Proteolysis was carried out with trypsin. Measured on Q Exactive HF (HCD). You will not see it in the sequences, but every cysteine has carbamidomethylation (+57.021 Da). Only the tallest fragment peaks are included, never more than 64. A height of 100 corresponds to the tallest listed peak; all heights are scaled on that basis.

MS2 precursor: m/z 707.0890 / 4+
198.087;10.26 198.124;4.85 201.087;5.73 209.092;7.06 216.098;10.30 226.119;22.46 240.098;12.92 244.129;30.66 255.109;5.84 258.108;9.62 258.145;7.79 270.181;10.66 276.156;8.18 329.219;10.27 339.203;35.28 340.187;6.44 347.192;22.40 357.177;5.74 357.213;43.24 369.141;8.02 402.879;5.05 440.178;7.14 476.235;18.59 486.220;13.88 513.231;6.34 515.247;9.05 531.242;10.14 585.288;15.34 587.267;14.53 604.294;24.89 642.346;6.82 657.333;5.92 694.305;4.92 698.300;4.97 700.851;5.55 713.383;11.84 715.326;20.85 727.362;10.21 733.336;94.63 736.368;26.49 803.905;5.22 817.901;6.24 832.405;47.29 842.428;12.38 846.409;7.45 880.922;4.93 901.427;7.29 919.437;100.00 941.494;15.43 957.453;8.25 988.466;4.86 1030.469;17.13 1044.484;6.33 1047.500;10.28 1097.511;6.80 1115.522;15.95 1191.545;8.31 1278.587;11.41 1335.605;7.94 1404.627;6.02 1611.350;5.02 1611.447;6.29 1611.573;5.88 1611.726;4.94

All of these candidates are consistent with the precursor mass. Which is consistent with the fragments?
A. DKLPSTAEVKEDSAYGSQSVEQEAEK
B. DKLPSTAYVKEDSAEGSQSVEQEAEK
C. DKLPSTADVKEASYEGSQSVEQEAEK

A, namely DKLPSTAEVKEDSAYGSQSVEQEAEK. Matched b and y ions per candidate: 20 for A, 15 for B and 15 for C.

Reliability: very high
Fragment annotation: 198.09 is int(SQ-18), 201.09 is int(AE), 216.10 is int(SQ), 226.12 is b2-18, 240.10 is int(EQ-18), 244.13 is b2, 258.11 is int(EQ), 258.15 is y2-18, 276.16 is y2, 329.22 is a3, 339.20 is b3-18, 340.19 is b3-17, 347.19 is y3, 357.18 is int(VEQ), 357.21 is b3, 476.24 is y4, 486.22 is int(VEQE), 515.25 is y9-18^2+, 585.29 is int(PSTAEV), 587.27 is y5-17, 604.29 is y5, 642.35 is b6, 657.33 is b12^2+, 700.85 is b13^2+, 713.38 is b7, 715.33 is y6-18, 727.36 is b14-18^2+, 733.34 is y6, 736.37 is b14^2+, 817.90 is b15^2+, 832.41 is y7, 842.43 is b8, 846.41 is b16^2+, 880.92 is b17-18^2+, 901.43 is y8-18, 919.44 is y8, 941.49 is b9, 988.47 is b19-18^2+, 1030.47 is y9-17, 1047.50 is y9, 1191.55 is y11